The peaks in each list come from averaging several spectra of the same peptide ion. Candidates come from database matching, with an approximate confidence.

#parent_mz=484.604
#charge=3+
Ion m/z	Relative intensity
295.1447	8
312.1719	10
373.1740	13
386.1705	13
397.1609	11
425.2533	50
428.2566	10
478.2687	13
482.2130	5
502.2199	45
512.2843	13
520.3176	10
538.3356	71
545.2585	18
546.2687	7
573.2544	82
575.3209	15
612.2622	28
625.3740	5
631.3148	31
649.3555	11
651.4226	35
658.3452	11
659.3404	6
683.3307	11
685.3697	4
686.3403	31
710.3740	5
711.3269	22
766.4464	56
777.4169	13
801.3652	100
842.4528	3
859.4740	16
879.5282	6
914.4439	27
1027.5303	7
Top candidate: RTDEALDILLHR
Posterior probability: 99%
Also possible: nothing close
Mods: none
Chemical formula: C62H106N20O20
Share of listed intensity explained: 71%
Residues whose order the peaks leave open: R1-D3, H11-R12
Fragment annotation:
312.17: y2+
425.25: y3+
538.34: y4+
651.42: y5+
766.45: y6+
879.53: y7+
373.17: b3+
502.22: b4+
573.25: b5+
686.34: b6+
801.37: b7+
914.44: b8+
1027.53: b9+
295.14: y2-NH3+
545.26: a5+
658.35: a6+
546.27: a5+ isotope
659.34: a6+ isotope

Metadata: The sample was sourced from Zea mays. MS/MS fragmentation: CID.